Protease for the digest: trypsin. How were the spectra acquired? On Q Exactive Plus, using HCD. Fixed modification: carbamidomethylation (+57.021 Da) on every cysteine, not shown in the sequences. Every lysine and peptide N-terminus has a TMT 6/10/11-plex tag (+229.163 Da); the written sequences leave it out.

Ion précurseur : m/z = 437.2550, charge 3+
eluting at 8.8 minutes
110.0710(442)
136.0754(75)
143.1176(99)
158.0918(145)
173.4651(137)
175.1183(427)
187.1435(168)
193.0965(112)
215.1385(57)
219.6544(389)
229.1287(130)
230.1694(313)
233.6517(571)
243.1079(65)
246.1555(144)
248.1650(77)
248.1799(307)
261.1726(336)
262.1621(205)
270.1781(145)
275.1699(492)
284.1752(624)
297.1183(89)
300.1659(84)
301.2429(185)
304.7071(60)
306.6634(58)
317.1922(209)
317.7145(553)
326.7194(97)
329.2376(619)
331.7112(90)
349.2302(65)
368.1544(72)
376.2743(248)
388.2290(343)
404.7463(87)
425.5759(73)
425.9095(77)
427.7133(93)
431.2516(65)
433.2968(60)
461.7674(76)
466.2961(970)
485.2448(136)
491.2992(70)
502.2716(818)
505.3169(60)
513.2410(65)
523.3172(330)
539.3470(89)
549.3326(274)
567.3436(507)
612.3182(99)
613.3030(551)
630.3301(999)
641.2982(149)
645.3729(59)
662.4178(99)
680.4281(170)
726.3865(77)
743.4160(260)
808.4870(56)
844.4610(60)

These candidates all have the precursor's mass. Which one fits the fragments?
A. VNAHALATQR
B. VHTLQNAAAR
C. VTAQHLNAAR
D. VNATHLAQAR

B fits best.

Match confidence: 0.99
What each peak is: 110.0710 -> immonium H, 158.0918 -> y1-NH3, 175.1183 -> y1, 187.1435 -> internal-TL-CO, 215.1385 -> internal-TL, 229.1287 -> y2-NH3, 230.1694 -> intact tag, 233.6517 -> b2++, 243.1079 -> internal-QN, 246.1555 -> y2, 275.1699 -> b3-H2O++, 284.1752 -> b3++, 300.1659 -> y3-NH3, 301.2429 -> a1, 317.1922 -> y3, 329.2376 -> b1, 331.7112 -> b4-H2O++, 388.2290 -> y4, 404.7463 -> b5++, 431.2516 -> precursor-H2O+++, 461.7674 -> b6++, 466.2961 -> b2, 485.2448 -> y5-NH3, 502.2716 -> y5, 539.3470 -> a3, 549.3326 -> b3-H2O, 567.3436 -> b3, 613.3030 -> y6-NH3, 630.3301 -> y6, 662.4178 -> b4-H2O, 680.4281 -> b4, 726.3865 -> y7-NH3, 743.4160 -> y7, 808.4870 -> b5, 844.4610 -> y8